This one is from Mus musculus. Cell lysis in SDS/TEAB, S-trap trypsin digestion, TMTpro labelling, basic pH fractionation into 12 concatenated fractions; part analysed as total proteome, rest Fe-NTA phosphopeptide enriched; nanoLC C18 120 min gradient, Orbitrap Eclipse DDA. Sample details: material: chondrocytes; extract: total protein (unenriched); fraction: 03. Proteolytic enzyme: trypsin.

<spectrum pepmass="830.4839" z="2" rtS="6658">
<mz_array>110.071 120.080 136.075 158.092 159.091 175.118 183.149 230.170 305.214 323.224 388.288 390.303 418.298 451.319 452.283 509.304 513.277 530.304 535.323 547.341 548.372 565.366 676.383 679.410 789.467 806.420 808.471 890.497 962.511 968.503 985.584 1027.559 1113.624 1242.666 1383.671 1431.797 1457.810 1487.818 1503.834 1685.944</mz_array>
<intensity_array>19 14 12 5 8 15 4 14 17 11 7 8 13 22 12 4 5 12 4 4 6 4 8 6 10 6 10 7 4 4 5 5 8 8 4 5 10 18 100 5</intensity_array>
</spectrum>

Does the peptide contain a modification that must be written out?
Yes. Reportable: a TMTpro tag on the N-terminus.

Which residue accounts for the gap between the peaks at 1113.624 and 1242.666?
Delta = 129.042; match: glutamate (E) (residue mass 129.043).

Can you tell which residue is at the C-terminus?
R = arginine.

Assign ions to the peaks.
175.118  y1 +R
530.304  y5
1113.624  y10
1242.666  y11 +E
418.298  b1 +(tmtpro)-L
547.341  b2 +E
676.383  b3 +E
789.467  b4 +L
158.092  y1-NH3
513.277  y5-NH3
390.303  a1
305.214  tag ion

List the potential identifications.
1. (tmtpro)-LEELVLENAGLR: confident, 99%

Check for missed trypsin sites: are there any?
Count: 0.

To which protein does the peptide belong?
F-actin-uncapping protein LRRC16A (Carmil1, Q6EDY6), residues 248 to 259.

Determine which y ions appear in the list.
y1, y5, y10 and y11.

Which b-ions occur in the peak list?
b1, b2, b3 and b4.